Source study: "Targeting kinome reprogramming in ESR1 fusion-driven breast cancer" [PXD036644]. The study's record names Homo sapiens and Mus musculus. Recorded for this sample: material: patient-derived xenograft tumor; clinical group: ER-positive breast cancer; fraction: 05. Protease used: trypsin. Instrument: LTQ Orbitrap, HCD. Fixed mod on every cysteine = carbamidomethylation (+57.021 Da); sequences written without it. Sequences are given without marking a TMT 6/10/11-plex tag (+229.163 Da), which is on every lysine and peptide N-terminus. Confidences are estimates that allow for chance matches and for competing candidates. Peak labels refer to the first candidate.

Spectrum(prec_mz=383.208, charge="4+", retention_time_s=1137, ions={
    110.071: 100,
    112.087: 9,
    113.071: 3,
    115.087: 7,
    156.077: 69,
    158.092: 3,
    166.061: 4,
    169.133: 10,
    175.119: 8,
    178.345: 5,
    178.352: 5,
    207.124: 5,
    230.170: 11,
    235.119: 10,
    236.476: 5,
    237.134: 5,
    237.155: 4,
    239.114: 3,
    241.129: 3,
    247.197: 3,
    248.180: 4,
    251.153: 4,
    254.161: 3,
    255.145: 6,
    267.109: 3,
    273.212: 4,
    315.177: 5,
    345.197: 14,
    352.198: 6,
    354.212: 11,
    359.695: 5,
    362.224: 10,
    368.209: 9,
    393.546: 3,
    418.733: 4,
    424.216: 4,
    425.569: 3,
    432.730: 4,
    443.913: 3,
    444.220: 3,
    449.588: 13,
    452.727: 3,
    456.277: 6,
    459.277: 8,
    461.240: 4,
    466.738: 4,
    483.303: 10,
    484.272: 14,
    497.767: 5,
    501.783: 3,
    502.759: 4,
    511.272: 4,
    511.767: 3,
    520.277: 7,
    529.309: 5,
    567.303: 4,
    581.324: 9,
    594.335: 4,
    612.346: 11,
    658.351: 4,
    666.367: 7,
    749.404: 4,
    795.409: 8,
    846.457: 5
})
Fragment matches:
110.07 immonium H
156.08 y1
484.27 b2-NH3
345.20 b1
230.17 intact tag
235.12 internal PH
581.32 b3-NH3
368.21 b4²⁺
112.09 immonium R-NH3
795.41 y7
666.37 y6
255.15 y2
352.20 y3
207.12 internal PH-CO
315.18 internal GTR
237.13 y2-H2O
359.70 b4-NH3²⁺
502.76 b7-H2O²⁺
432.73 b5²⁺
251.15 b2²⁺
461.24 b6²⁺
424.22 b5-NH3²⁺
466.74 y8²⁺
254.16 internal RP
444.22 internal EGTR
239.11 internal HE-CO
511.77 b7²⁺
267.11 internal HE
452.73 b6-NH3²⁺
393.55 b8³⁺
Top candidate: DRPHEGTRPVH
P(correct): 0.99
PTMs: only the fixed ones
Monoisotopic mass: 1528.8062 Da
Bond coverage: 10 of 10
Protein: Coronin-1A (Coro1a, O89053)
Species: Mus musculus
Stretches of unproven order: none